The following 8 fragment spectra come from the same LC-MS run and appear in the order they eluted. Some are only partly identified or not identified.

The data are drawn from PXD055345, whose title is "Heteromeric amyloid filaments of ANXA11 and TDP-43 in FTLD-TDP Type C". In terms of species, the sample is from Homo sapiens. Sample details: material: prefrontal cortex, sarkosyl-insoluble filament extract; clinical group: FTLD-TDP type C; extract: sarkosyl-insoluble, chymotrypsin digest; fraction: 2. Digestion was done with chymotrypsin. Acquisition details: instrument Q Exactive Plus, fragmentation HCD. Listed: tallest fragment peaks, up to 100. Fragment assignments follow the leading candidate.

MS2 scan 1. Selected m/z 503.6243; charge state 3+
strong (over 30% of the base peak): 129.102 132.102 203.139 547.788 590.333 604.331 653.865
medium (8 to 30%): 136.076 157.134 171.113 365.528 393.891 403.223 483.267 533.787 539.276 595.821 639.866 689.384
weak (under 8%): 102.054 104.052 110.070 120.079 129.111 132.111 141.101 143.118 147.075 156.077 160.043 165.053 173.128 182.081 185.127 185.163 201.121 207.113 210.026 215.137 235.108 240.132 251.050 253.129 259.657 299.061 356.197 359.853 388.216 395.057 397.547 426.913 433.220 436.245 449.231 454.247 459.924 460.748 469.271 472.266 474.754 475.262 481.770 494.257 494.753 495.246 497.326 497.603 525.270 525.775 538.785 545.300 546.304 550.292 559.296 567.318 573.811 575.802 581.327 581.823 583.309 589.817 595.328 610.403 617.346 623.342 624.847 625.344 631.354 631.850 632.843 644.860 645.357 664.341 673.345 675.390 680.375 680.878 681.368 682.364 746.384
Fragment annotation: y1 +L 132.10 | y2 +A 203.14 | b8^2 483.27 | b9^2 +E 547.79 | b10^2 +I 604.33 | b11^2 +V 653.87 | b12^2 +A 689.38 | y2-H2O 185.13 | y12-NH3^2 682.36 | b8-NH3^2 474.75 | b9-H2O^2 538.79 | b9-NH3^2 539.28 | b10-H2O^2 595.33 | b10-NH3^2 595.82 | b11-H2O^2 644.86 | b11-NH3^2 645.36 | b12-H2O^2 680.38 | internal VA-CO 143.12 | internal VA 171.11 | Imm-E 102.05 | Imm-H 110.07
Peptide call: KAKNRETHEIVAL [0.90]

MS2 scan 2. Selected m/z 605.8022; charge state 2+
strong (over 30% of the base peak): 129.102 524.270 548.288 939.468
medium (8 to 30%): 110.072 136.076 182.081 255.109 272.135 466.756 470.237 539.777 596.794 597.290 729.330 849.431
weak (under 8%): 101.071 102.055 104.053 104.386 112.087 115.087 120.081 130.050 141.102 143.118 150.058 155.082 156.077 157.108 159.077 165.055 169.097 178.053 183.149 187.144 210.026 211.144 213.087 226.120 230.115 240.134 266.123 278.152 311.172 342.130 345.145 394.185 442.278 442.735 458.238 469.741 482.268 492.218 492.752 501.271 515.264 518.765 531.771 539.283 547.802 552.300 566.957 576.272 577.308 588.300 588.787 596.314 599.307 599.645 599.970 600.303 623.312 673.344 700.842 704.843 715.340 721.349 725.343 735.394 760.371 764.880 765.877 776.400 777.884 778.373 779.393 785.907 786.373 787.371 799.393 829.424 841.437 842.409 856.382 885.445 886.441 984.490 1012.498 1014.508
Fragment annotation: y1 +Y 182.08 | y2 +Y 345.15 | y7 729.33 | y8 +I 842.41 | y9 +P 939.47 | y9^2 470.24 | y10^2 +R 548.29 | b2 +DR 272.14 | b4 +PI 482.27 | b6 +GG 596.31 | b10^2 515.26 | y10-NH3^2 539.78 | b2-NH3 255.11 | b7-NH3 735.39 | b9-NH3 849.43 | b10-NH3 1012.50 | precursor-H2O^2 596.79 | precursor-NH3^2 597.29 | internal PI-CO 183.15 | internal PI 211.14 | Imm-R-NH3 112.09 | Imm-Y 136.08
Peptide call: DRPIGGRGGYY [0.99]

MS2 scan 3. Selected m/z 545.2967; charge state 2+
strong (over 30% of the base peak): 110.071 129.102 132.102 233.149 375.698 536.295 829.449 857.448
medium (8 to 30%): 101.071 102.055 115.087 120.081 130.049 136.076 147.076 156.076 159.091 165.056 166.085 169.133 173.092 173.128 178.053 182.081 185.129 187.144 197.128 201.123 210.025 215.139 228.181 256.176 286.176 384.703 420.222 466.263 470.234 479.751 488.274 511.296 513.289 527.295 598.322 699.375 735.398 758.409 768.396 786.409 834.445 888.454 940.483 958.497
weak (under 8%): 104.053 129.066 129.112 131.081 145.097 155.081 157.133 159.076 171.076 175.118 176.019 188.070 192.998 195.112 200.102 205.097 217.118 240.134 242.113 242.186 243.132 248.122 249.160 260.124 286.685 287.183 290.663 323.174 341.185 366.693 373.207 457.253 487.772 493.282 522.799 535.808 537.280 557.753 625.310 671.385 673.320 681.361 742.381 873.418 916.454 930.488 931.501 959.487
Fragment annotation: y1 +L 132.10 | y2 +T 233.15 | b2 +RV 256.18 | b5 +PGT 511.30 | b6 +S 598.32 | b7 +T 699.38 | b8 +S 786.41 | b9 +A 857.45 | b10 +T 958.50 | b10^2 479.75 | y2-H2O 215.14 | y3-H2O 286.18 | y4-H2O 373.21 | b5-H2O 493.28 | b6-H2O^2 290.66 | b7-H2O 681.36 | b7-H2O^2 341.19 | b8-H2O 768.40 | b8-H2O^2 384.70 | b9-H2O^2 420.22 | b10-H2O 940.48 | a1 129.11 | a2 228.18 | a7 671.39 | a8 758.41 | a9 829.45 | precursor-H2O^2 536.30 | internal TSA-H2O 242.11 | internal TSA 260.12
Peptide call: RVPGTSTSATL [0.98]

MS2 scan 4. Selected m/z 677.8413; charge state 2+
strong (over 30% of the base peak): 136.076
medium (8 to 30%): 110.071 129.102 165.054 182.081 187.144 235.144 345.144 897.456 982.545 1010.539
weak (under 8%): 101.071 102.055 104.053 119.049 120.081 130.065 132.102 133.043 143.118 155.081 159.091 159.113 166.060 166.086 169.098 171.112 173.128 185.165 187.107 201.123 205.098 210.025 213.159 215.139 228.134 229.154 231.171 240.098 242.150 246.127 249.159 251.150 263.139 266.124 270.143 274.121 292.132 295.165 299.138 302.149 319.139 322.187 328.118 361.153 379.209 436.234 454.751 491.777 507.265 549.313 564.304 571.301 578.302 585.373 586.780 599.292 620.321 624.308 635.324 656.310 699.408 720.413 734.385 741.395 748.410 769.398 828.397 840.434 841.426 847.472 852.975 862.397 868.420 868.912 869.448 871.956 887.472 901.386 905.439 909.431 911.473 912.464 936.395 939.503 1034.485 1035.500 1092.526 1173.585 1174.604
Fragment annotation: y1 +Y 182.08 | y2 +Y 345.14 | b2 +YV 263.14 | b6 599.29 | b7 +G 656.31 | b8 +L 769.40 | b9 +A 840.43 | b10 +G 897.46 | b11 +I 1010.54 | b3-H2O 302.15 | b12-H2O^2 578.30 | a2 235.14 | a6 571.30 | a11 982.55 | internal GL-CO 143.12 | internal GL 171.11 | internal VGA 228.13 | internal GLA 242.15 | internal AHG 266.12 | internal AHGL 379.21 | Imm-H 110.07 | Imm-Y 136.08
Peptide call: YVGAAHGLAGIYY [0.98]

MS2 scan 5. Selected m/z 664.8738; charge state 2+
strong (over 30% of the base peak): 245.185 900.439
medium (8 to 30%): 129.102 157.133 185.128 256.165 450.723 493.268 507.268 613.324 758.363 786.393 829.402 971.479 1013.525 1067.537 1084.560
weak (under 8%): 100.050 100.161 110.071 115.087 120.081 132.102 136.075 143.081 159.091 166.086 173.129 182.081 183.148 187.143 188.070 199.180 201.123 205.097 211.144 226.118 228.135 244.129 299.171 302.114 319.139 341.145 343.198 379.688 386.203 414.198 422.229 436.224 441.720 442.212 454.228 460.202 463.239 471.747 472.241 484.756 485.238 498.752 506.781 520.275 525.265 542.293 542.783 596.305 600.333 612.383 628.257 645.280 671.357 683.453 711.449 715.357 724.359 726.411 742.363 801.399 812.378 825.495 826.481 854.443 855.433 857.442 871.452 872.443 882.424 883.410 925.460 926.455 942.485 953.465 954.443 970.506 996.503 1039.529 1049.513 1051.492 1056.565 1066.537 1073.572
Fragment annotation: y1 +L 132.10 | y2 +L 245.19 | y10 1073.57 | b2 +AA 143.08 | b3 +I 256.17 | b4 +S 343.20 | b5 +E 472.24 | b6 +K 600.33 | b7 +D 715.36 | b8 +A 786.39 | b9 +N 900.44 | b9^2 450.72 | b10 +I 1013.53 | b10^2 507.27 | b11 +A 1084.56 | b11^2 542.78 | y10-NH3 1056.57 | b5-H2O 454.23 | b9-H2O 882.42 | b9-NH3 883.41 | b9-H2O^2 441.72 | b9-NH3^2 442.21 | b10-NH3 996.50 | b10-NH3^2 498.75 | b11-NH3 1067.54 | a2 115.09 | a9 872.44 | internal AI-CO 157.13 | internal IS-CO 173.13 | internal AI 185.13 | internal IS 201.12 | internal NI 228.14 | internal KD 244.13 | internal ANI 299.17 | internal DANI 414.20 | internal SEKD 460.20
Peptide call: AAISEKDANIALL [0.99]

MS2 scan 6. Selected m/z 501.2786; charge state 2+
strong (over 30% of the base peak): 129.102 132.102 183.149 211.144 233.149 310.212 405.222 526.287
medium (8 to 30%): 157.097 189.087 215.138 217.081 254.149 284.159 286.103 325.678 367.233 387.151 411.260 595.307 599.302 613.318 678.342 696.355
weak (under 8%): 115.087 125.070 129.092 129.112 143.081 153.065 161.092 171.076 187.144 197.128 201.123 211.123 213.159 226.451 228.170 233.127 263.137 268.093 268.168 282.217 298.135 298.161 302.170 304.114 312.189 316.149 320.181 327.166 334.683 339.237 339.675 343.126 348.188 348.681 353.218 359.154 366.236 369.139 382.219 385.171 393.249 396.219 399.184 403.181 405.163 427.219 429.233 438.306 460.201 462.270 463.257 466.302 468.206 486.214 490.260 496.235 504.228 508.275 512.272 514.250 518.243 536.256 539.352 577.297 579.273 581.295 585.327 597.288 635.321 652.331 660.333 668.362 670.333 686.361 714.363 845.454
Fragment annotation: y1 +L 132.10 | y2 +T 233.15 | y3 +S 320.18 | y5 +TD 536.26 | y6 +V 635.32 | y8 +PI 845.45 | b2 +GV 157.10 | b3 +P 254.15 | b4 +I 367.23 | b5 +V 466.30 | y2-H2O 215.14 | y3-H2O 302.17 | y5-H2O 518.24 | a2 129.10 | a4 339.24 | a5 438.31 | internal TDS-H2O 286.10 | internal TDS 304.11 | internal VPI 310.21 | internal VTD 316.15 | internal VTDS 403.18 | internal TDST 405.16 | internal PIVT 411.26 | internal IVTD 429.23 | internal PIVTD 526.29 | internal PIVTDS 613.32
Peptide call: GVPIVTDSTL [0.98]

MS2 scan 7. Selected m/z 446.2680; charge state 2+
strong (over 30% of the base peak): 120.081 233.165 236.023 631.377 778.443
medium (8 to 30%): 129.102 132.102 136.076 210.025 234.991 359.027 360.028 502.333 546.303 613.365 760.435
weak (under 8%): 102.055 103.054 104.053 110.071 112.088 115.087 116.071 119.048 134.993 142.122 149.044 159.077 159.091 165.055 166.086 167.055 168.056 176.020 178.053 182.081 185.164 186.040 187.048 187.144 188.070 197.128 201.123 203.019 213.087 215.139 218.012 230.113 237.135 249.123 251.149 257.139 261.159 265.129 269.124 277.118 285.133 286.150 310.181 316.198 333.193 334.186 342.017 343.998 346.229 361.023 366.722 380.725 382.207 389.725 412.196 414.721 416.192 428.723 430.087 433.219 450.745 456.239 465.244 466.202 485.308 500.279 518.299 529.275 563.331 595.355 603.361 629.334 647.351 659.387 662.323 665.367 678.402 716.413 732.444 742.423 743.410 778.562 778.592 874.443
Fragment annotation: y1 +L 132.10 | y3 +LT 346.23 | y4 +R 502.33 | y5 +E 631.38 | y6 +F 778.44 | y6^2 389.73 | b2 +LF 261.16 | b4 +ER 546.30 | b5 +L 659.39 | b6 +T 760.44 | b6^2 380.73 | y2-H2O 215.14 | y4-NH3 485.31 | y5-H2O 613.37 | b4-NH3 529.28 | b6-H2O 742.42 | b6-NH3 743.41 | a2 233.17 | a6 732.44 | internal FE-CO 249.12 | internal FE 277.12 | internal ER 286.15 | internal FER 433.22 | internal ERLT 500.28 | Imm-E 102.06 | Imm-R-NH3 112.09 | Imm-F 120.08
Peptide call: LFERLTL [0.95]

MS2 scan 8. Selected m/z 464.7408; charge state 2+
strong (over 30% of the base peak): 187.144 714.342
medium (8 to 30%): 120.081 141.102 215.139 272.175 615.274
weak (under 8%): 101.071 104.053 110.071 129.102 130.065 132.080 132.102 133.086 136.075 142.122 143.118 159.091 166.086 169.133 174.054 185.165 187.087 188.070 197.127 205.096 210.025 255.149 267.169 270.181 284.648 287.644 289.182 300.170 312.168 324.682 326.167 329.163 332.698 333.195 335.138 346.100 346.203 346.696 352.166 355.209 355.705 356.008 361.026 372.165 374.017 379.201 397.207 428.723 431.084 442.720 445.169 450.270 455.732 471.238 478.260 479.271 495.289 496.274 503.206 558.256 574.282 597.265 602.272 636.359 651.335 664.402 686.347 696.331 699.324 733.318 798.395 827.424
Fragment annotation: y1 +L 132.10 | y5 558.26 | y6 +G 615.27 | y7 +V 714.34 | b2 +LT 215.14 | y6-H2O 597.27 | y7-H2O 696.33 | b2-H2O 197.13 | a2 187.14 | precursor-H2O^2 455.73 | Imm-H 110.07
Peptide call: LTVGSDSHL [0.80]